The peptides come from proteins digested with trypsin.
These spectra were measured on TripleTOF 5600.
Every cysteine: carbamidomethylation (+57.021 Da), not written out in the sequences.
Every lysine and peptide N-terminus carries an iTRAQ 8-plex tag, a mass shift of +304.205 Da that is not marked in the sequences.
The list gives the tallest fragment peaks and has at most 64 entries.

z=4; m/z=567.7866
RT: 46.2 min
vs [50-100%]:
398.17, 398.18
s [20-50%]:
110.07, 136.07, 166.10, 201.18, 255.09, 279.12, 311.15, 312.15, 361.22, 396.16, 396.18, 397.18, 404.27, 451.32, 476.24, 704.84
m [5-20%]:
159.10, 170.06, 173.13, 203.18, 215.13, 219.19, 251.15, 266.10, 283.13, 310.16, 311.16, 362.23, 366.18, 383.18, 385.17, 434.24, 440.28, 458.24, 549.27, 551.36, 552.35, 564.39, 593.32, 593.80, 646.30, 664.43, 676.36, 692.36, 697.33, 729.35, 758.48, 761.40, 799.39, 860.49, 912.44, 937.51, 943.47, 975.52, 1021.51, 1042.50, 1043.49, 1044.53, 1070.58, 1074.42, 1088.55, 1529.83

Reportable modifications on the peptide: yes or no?
Yes. To report: deamidation on N2.

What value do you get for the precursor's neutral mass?
2267.117 Da, which is the difference m/z − 1.00728 multiplied by 4.

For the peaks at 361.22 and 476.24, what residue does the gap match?
The distance between the peaks is 115.02, which fits the residue mass of aspartate (D), 115.03.

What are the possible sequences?
EN(deam)YSIMHLDLASLDSVR (high)

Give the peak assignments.
y4	476.24
immonium Y	136.07
y3	361.22
b9++	704.84
immonium H	110.07
y6	676.36
b4	799.39
y4-H2O	458.24
b1	434.24
b6	1043.49
y9	975.52
b5	912.44
y8	860.49
y10-H2O	1070.58

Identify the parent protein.
NADPH-protochlorophyllide oxidoreductase (Ahy_A03g014818, A0A445DYV9), residues 136 to 152; it is shared, with other genes numbering 1.

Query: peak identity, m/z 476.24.
At m/z 476.24 the ion is y4, which denotes the last 4 residues (DSVR), charge 1+.